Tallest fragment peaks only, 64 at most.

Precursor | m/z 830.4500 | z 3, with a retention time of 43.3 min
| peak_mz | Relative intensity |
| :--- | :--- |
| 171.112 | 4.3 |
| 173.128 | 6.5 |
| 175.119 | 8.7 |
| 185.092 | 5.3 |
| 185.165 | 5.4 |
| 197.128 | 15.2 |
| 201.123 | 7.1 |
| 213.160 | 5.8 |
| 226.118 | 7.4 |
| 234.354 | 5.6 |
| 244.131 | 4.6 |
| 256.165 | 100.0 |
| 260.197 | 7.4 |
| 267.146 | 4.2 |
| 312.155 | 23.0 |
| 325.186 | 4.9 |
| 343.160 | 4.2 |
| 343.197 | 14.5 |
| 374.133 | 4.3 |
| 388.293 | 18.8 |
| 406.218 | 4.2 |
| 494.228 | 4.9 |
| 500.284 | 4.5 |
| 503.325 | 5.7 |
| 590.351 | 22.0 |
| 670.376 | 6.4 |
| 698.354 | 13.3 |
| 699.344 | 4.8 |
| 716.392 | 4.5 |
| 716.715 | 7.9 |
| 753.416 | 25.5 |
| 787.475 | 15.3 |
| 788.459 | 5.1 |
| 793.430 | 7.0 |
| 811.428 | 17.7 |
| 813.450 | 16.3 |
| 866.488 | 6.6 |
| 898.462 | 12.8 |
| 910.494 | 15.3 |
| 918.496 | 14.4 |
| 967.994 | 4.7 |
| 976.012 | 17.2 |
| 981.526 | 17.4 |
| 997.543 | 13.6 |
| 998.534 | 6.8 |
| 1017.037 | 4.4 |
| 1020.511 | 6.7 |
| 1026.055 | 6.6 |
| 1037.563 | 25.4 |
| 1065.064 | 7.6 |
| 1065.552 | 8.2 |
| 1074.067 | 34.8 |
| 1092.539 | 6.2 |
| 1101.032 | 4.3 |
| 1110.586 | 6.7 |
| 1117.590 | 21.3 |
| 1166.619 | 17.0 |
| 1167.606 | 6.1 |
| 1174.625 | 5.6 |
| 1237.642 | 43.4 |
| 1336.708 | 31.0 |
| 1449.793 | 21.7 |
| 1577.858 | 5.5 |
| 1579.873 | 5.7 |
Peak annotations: 256.165 -> b2 | 1237.642 -> y11 | 1074.067 -> y20^2 | 1336.708 -> y12 | 753.416 -> y6 | 1037.563 -> y9 | 312.155 -> internal PVD | 590.351 -> y5 | 1449.793 -> y13 | 1117.590 -> y21^2 | 388.293 -> y3 | 976.012 -> y18^2 | 1166.619 -> y10 | 197.128 -> internal PV | 343.197 -> b3 | 918.496 -> y17^2 | 1065.552 -> y20-17^2 | 1065.064 -> y20-18^2 | 260.197 -> y2 | 201.123 -> internal LS | 866.488 -> y7 | 173.128 -> internal LS-28 | 213.160 -> internal LV | 503.325 -> y4 | 185.165 -> internal LV-28 | 185.092 -> internal SP | 325.186 -> b3-18 | 244.131 -> internal DK | 716.392 -> y13-18^2 | 1017.037 -> y19-17^2 | 171.112 -> internal VA | 374.133 -> internal DSGN
Sequence: [Carbamyl]-VLSPVDSGNKLVAEGNLYSDKIK (confidence 99%)
Modified residues: carbamylation on the N-terminus
Elemental formula: C109H181N29O37
Matched intensity: 67%
Protein: Spectrin beta chain, erythrocytic (SPTB, P11277)
Neutral mass: 2488.328 Da

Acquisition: Sampled organism(s): Homo sapiens. Recorded for this sample: material: lung tissue; clinical group: adjacent non-tumor lung; method: label-free LC-MS/MS, Q Exactive, basic reversed-phase fractionation; fraction: bRPLC fraction 01. For digestion, trypsin was used. Fragmented by HCD.